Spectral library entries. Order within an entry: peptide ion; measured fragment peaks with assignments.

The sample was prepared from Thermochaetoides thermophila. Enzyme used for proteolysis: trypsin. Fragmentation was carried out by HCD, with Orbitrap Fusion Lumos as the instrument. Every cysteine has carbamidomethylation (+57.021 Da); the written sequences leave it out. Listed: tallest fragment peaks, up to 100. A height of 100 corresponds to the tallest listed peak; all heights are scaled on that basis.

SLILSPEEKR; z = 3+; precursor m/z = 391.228
185.092:4 internal-SP
199.108:4 internal-PE-CO
199.180:59 internal-LI-CO
201.123:44 b2
207.626:2 y3-H2O++
227.103:6 internal-PE
227.175:28 internal-LI
240.134:3
269.186:1
272.148:3 y4-H2O++
286.187:2 y2-NH3
296.124:2 internal-SPE-H2O
296.197:1 b3-H2O
303.214:24 y2
311.669:3
314.135:2 internal-SPE
314.207:7 b3
320.674:2 y5-H2O++
329.680:94 y5++
341.680:1
355.185:1
356.145:4 internal-PEE
358.190:1
364.191:10 y6-H2O++
373.196:41 y6++
378.188:3
383.239:1
414.246:1 y3-H2O
415.230:2 y3-NH3
420.732:4 y7-H2O++
429.737:8 y7++
432.256:18 y3
443.177:2 internal-SPEE
477.274:2 y8-H2O++
484.240:2 internal-PEEK
486.279:3 y8++
543.288:3 y4-H2O
561.299:26 y4
571.276:2
585.314:1
640.341:1 y5-H2O
641.326:5 y5-NH3
658.351:89 y5
715.373:3
727.373:3 y6-H2O
728.361:4 y6-NH3
745.383:100 y6
755.367:3
840.457:2 y7-H2O
858.467:27 y7
Probability correct: 99%

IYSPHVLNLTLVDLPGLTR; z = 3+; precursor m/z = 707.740
183.149:7 internal-LP-CO
185.165:7 internal-VL-CO
197.128:6 internal-LT-H2O
207.112:6
211.143:5 internal-LP
213.161:5 internal-VL
214.118:8
215.139:10 internal-LT
249.160:16 a2
272.166:10 y5++
277.154:12 b2
285.156:17
311.170:7
328.186:9 internal-LVD
446.271:12 y4
543.324:100 y5
561.313:19 internal-PHVLN
608.325:9
656.408:47 y6
697.366:10 b6
719.422:12
742.320:8
771.435:64 y7
797.428:15
803.767:7
810.442:7 b7
832.505:9
844.468:12
870.504:39 y8
870.930:8
924.488:11 b8
938.008:7
955.498:17
983.586:24 y9
1007.534:7
1018.568:26
1037.575:11 b9
1038.581:11 b9 13C
1053.590:9
1120.615:21 b10-H2O
1121.614:21 b10-H2O 13C
1124.622:7
1131.656:10
1138.625:13 b10
1276.653:7
1301.248:7
Probability correct: 99%

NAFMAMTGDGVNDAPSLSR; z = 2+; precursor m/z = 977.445
186.087:18 b2
207.112:14
217.081:28
221.128:29
228.097:16
235.092:27
235.107:15
249.123:62
258.144:18
277.118:32
309.155:17
318.144:30
319.148:35
327.166:18
333.155:78 b3
336.155:20
337.157:21
374.190:16
375.166:27
376.169:36
378.168:14
379.168:22
394.180:16
429.214:24
446.238:17
447.242:20
457.227:26
459.206:18
460.209:18
464.248:16
465.252:26
466.214:24
474.235:28
475.237:46
477.215:14
478.218:15
493.248:17
526.236:17
531.262:16
532.263:20
535.234:14 b5
540.265:14
541.264:17
549.288:15
557.272:24
558.275:47
559.275:49
559.320:42 y5
566.294:14
575.281:20
576.285:67
594.296:20
595.298:25
596.300:25
606.276:16
614.270:17
624.290:15
625.287:25
626.291:26
630.356:55 y6
632.281:17
643.300:15
679.333:15
680.333:26
689.330:17
696.352:14
697.358:17
705.340:23
706.340:32
707.344:43
715.373:19
723.353:36
724.354:43
725.357:82
737.327:18
742.365:27
743.369:31
754.331:18
755.332:34
773.343:17
809.376:15
810.376:16
836.390:54
844.415:17
852.395:15
853.398:20
854.400:100
859.425:25 y8
871.408:15
872.410:60
941.431:24
959.442:96
1015.516:58 y10
1130.544:14 y11
1187.563:54 y12
1288.611:63 y13
1419.651:37 y14
1473.664:25 y15-NH3
1490.689:32 y15
1621.732:20 y16
Probability correct: 99%